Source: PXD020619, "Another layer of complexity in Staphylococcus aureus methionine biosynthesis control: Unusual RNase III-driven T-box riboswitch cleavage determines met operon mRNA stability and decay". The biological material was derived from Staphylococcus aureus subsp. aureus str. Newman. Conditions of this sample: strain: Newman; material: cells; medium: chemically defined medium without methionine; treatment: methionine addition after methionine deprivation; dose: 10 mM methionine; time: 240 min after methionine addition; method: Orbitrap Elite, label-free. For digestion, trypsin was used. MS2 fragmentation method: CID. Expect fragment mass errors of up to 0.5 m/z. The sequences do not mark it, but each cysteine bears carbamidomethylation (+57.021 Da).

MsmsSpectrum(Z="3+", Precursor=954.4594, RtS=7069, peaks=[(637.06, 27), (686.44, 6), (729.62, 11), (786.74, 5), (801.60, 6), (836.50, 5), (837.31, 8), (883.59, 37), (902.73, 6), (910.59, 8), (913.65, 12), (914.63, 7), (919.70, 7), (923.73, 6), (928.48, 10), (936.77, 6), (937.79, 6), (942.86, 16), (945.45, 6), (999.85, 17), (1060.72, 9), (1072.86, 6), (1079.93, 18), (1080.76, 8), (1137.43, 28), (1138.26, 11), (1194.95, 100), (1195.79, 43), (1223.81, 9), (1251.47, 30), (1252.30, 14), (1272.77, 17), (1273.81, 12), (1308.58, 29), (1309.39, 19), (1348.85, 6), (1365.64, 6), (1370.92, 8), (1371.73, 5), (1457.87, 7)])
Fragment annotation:
y8 913.65
y9 1060.72
y11 1272.77
y11++ 637.06
y13 1457.87
y13++ 729.62
y15++ 836.50
y22++ 1251.47
y23++ 1308.58
y24++ 1365.64
b6-NH3 686.44
b8-NH3 945.45
y19++ or b19-H2O++ 1079.93
b20++ or y20++ 1137.43
b21++ or y21++ 1194.95
y8 M+1 914.63
y11 M+1 1273.81
Putative peptide: MNNLDDCVN(deam)LTIGQPDFPMPDVVKK [likely, 75%]; else MNNLDDCVNLTIGQ(deam)PDFPMPDVVKK [unlikely, 10%]
The peaks do not settle the modification site.
From protein: Aminotransferase (NWMN_0919, A0A0H3K7A7) | Residues: 24-48 | Organism: Staphylococcus aureus